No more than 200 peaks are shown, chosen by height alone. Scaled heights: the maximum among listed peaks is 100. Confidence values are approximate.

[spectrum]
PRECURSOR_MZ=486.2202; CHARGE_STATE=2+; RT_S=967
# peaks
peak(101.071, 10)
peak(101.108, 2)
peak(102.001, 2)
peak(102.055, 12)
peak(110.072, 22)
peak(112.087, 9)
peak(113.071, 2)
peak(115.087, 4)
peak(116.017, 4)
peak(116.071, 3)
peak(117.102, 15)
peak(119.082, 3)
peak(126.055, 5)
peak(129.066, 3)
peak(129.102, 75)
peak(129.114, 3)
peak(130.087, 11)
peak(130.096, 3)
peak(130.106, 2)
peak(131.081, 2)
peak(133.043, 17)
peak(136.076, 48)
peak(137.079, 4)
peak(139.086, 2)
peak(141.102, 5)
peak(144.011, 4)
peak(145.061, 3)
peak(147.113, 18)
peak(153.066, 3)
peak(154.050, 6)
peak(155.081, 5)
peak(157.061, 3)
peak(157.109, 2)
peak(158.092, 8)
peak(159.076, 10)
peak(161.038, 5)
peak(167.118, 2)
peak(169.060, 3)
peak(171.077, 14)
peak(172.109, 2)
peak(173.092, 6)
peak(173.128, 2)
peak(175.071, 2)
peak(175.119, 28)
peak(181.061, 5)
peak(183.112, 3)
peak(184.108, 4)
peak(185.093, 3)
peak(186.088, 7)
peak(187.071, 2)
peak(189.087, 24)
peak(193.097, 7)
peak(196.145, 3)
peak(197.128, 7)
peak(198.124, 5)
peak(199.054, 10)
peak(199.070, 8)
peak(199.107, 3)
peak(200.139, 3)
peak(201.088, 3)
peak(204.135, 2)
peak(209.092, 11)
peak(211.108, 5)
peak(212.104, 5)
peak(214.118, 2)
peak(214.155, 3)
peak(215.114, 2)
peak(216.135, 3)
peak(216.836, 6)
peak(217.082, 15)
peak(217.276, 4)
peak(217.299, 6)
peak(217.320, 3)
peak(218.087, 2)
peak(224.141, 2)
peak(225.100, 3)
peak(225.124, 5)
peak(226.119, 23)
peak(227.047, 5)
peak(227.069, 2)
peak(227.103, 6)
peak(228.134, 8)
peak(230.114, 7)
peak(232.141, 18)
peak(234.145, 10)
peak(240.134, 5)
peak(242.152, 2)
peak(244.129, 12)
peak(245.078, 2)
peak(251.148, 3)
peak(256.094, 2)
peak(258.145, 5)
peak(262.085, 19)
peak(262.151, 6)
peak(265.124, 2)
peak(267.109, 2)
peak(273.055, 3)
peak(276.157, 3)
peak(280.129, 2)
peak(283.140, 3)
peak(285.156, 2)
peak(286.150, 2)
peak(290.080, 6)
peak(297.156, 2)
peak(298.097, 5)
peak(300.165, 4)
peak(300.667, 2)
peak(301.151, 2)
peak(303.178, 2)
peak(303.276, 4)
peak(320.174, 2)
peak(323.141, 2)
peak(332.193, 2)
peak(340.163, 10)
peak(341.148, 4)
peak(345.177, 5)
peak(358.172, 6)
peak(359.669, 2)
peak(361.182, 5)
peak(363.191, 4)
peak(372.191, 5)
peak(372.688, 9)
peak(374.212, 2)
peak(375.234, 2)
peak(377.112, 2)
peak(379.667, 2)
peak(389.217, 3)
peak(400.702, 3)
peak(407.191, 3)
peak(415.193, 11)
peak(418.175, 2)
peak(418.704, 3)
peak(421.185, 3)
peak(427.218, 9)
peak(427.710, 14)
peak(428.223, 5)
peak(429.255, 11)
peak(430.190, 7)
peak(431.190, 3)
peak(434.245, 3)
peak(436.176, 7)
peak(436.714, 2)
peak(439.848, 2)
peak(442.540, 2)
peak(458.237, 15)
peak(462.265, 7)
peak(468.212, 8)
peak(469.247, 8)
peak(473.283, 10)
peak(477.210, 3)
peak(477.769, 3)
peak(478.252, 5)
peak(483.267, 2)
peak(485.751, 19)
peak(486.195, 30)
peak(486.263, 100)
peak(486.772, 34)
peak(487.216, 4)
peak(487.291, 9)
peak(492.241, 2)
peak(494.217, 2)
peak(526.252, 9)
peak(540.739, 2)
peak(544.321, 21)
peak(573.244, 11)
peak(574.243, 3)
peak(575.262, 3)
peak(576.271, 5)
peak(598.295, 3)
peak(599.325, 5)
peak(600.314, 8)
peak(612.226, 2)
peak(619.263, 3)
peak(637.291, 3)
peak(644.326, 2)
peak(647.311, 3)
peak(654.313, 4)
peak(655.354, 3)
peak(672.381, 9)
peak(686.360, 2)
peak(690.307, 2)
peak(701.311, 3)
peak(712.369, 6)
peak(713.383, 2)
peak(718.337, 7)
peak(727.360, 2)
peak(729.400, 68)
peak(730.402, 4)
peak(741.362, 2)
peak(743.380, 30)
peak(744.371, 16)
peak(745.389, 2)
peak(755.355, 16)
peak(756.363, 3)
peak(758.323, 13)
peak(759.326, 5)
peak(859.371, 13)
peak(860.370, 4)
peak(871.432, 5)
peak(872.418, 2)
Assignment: SETQYESK
Estimated confidence: 95%
Modified residues: none
Molecular formula: C40H62N10O18
Error: +1.5 ppm
Cleavages seen: 6 of 7
From protein: 14-3-3 protein gamma (YWHAG, P61981)
Location: 113-120
Taxon: Homo sapiens
Observed mass: 970.426 Da
Termini: one end was not made by the enzyme
Order taken from the database: S1-E2
Interpreted peaks: [(101.071, "immonium Q"), (101.108, "immonium K"), (102.055, "immonium E"), (129.102, "y1-H2O"), (130.087, "y1-NH3"), (136.076, "immonium Y"), (137.079, "immonium Y isotope"), (147.113, "y1"), (189.087, "a2"), (199.070, "b2-H2O"), (216.135, "y2-H2O"), (217.082, "b2"), (234.145, "y2"), (345.177, "y3-H2O"), (363.191, "y3"), (477.210, "precursor-H2O^2"), (526.252, "y4"), (637.291, "y5-NH3"), (654.313, "y5"), (755.355, "y6"), (756.363, "y6 isotope")]

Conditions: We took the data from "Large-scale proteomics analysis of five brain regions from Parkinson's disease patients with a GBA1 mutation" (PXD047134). The sample was taken from Homo sapiens. Enzymatic digestion was performed using trypsin. Which instrument and fragmentation? Q Exactive HF and HCD.